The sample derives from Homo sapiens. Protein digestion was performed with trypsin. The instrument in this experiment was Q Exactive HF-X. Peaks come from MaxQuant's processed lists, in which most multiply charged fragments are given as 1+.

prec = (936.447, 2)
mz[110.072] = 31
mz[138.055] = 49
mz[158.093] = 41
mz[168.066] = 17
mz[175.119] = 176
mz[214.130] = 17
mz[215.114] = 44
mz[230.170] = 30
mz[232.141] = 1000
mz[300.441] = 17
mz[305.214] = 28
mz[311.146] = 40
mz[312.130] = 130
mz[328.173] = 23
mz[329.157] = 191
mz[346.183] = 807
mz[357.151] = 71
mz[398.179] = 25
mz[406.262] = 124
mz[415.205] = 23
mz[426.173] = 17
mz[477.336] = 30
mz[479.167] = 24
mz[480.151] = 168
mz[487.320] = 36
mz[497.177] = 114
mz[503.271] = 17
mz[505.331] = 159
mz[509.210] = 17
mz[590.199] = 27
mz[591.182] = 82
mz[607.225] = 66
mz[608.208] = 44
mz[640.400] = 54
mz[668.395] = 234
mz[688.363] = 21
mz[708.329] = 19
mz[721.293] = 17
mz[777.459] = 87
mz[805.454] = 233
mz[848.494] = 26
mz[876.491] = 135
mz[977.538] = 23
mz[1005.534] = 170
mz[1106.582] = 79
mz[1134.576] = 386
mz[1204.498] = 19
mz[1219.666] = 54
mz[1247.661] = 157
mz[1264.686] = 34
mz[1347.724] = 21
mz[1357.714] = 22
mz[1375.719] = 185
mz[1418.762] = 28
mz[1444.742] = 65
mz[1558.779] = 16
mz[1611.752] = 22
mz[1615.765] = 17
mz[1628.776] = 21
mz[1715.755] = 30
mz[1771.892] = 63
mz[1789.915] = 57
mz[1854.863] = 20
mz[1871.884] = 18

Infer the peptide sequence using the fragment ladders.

Precursor at m/z 936.447 and 2+, hence neutral mass 1870.879 Da.

From the C-terminus, the y series, with water plus one proton (19.018) as its origin:
y1 175.119: +156.101 = R
y2 232.141: +57.022 = G
y3 346.183: +114.042 = N
y4 497.177: +150.994 = C(+47.98)
y(n) 1204.498: +707.321 = residues left unassigned
Last y -> MH+ (whole peptide): 667.39 = residues left unassigned

b ladder, starting at 1.007 for a proton, read from the N-terminus:
b1 406.262: +405.255 = T with the terminal +304.21
b2 505.331: +99.069 = V
b3 668.395: +163.064 = Y
b4 805.454: +137.059 = H
b5 876.491: +71.037 = A
b6 1005.534: +129.043 = E
b7 1134.576: +129.042 = E
b8 1247.661: +113.085 = L/I
b9 1375.719: +128.058 = Q

The peptide that matches is [+304.2071]-TVYHAEEIQC[+47.9847]NGR, with a calculated mass of 1870.880 Da. The ladders do not distinguish L from I.

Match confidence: 90%
Assigned peaks: 110.07 -> Imm-H, 158.09 -> y1-NH3, 175.12 -> y1, 214.13 -> y2-H2O, 215.11 -> y2-NH3, 232.14 -> y2, 305.21 -> cleaved tag, 328.17 -> y3-H2O, 329.16 -> y3-NH3, 346.18 -> y3, 406.26 -> b1, 477.34 -> a2, 479.17 -> y4-H2O, 480.15 -> y4-NH3, 487.32 -> b2-H2O, 497.18 -> y4, 503.27 -> b6²⁺, 505.33 -> b2, 608.21 -> y5-NH3, 640.40 -> a3, 668.40 -> b3, 688.36 -> b9²⁺, 721.29 -> y6-NH3, 777.46 -> a4, 805.45 -> b4, 848.49 -> a5, 876.49 -> b5, 977.54 -> a6, 1005.53 -> b6, 1106.58 -> a7, 1134.58 -> b7, 1204.50 -> y10, 1219.67 -> a8, 1247.66 -> b8, 1347.72 -> a9, 1357.71 -> b9-H2O, 1375.72 -> b9, 1871.88 -> precursor